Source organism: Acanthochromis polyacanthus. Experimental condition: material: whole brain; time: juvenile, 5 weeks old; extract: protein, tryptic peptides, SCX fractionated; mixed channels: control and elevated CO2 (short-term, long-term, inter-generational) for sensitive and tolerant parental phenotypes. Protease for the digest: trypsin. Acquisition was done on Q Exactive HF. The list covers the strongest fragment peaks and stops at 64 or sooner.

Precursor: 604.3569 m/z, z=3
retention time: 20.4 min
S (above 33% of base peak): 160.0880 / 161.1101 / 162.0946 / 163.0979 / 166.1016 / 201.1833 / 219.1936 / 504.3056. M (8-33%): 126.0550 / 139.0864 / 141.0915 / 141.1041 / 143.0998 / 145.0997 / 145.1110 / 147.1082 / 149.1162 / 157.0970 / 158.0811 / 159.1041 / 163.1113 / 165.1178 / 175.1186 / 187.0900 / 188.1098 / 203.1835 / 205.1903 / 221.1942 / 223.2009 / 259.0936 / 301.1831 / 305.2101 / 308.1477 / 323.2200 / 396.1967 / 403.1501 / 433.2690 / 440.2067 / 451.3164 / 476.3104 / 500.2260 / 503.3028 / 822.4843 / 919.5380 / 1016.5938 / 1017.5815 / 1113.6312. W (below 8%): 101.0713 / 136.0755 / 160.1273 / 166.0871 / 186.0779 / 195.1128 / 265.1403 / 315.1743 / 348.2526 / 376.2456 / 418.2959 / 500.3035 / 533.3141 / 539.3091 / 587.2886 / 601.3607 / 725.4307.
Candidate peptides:
1. (itraq8)-AGAPPPPPPPPSAVVR (0.90)
PTMs: an iTRAQ 8-plex tag on the N-terminus
Elemental formula: C77[13C]7H135N22[15N]O21
Error: +4.4 ppm
Matched intensity: 23%
Order not fixed by the main ion series: P10-V15
What each peak is: 175.1186 y1; 305.2101 tag ion; 348.2526 a1; 376.2456 b1; 433.2690 b2; 476.3104 a3; 504.3056 b3; 601.3607 b4; 725.4307 y7; 822.4843 y8; 919.5380 y9; 1016.5938 y10; 1113.6312 y11